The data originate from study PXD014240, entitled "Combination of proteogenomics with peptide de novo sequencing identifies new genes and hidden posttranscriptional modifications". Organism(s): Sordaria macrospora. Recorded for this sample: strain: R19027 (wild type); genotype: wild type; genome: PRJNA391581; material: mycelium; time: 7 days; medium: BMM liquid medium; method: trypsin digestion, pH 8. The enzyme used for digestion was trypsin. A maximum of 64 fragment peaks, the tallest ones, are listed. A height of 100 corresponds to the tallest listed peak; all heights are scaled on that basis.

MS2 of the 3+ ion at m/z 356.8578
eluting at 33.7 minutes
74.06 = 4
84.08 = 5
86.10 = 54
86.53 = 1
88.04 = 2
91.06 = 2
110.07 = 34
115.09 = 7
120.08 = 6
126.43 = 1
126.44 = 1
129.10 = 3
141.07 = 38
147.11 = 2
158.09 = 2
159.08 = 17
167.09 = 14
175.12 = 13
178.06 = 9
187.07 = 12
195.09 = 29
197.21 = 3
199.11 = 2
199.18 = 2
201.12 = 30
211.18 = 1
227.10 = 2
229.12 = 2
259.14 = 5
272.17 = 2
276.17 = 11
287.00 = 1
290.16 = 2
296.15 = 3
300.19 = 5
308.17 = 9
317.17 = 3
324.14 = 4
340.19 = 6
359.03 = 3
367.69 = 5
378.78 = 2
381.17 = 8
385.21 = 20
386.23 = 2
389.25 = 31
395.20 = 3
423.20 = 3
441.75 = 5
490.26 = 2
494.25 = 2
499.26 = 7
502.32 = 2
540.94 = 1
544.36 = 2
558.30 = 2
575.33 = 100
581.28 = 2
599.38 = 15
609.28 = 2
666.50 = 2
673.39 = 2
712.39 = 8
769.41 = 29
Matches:
1) ADIGHWITR, 0.99
Modified residues: none; Precursor error: +0.3 ppm; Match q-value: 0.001; Protein: hydroxymethylglutaryl-CoA lyase (SMACR_04155, A0A8S8ZMD5); Residues: 369-377; Protein's organism: Sordaria macrospora; Precursor neutral mass: 1067.552 Da; Specificity: one end was not made by the enzyme
Labelled peaks:
y1 175.12
y2 276.17
y3 389.25
y4 575.33
y5 712.39
y6 769.41
y6++ 385.21
y7++ 441.75
y8++ 499.26
b2 187.07
y1-NH3 158.09
y2-NH3 259.14
y4-NH3 558.30
y8-H2O++ 490.26
a2 159.08
internal GH-CO 167.09
internal GH 195.09
internal DI-CO 201.12
internal DI 229.12
internal HW-CO 296.15
internal IGH 308.17
internal HW 324.14
internal DIGH 423.20
internal IGHW 494.25
immonium T 74.06
immonium L/I 86.10
immonium D 88.04
immonium H 110.07